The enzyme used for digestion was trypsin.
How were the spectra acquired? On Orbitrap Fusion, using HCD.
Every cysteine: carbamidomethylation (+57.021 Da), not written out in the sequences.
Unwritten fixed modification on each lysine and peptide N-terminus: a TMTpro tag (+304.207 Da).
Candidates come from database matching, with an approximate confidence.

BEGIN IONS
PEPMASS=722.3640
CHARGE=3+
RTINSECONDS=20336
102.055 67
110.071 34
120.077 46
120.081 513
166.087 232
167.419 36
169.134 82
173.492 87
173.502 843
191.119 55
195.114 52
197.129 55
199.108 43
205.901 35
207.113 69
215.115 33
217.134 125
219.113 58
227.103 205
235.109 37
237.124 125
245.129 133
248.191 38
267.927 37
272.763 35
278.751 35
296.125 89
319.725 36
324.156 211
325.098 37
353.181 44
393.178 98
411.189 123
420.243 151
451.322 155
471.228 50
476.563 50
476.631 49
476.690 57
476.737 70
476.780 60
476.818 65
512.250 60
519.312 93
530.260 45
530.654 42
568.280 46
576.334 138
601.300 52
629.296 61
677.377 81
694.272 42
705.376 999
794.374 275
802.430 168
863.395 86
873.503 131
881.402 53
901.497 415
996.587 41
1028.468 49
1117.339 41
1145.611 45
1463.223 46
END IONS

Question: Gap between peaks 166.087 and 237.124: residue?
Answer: The distance between the peaks is 71.037, which fits the residue mass of alanine (A), 71.037.

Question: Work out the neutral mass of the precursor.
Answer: 2164.070 Da, i.e. (m/z − 1.00728) × 3.

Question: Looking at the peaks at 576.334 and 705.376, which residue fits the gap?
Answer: The gap is 129.042, which matches glutamate (E), residue mass 129.043.

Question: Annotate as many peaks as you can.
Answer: 166.087 (y1), 237.124 (y2), 471.228 (y4), 794.374 (y7), 420.243 (b1), 519.312 (b2), 576.334 (b3), 705.376 (b4), 802.430 (b5), 901.497 (b6), 1145.611 (b8), 219.113 (y2-18), 677.377 (a4), 873.503 (a6), 169.134 (int(PV-28)), 195.114 (int(PP)), 197.129 (int(PV)), 199.108 (int(EP-28)), 207.113 (int(SF-28)), 217.134 (int(PF-28)), 227.103 (int(EP)), 235.109 (int(SF)), 245.129 (int(PF)), 324.156 (int(PEP)), 411.189 (int(PPES)), 568.280 (int(PFPEP)), 629.296 (int(PPESFA)), 102.055 (E immonium), 120.081 (F immonium)

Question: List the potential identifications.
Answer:
1) DVGEPVPFPEPPESFAF 0.99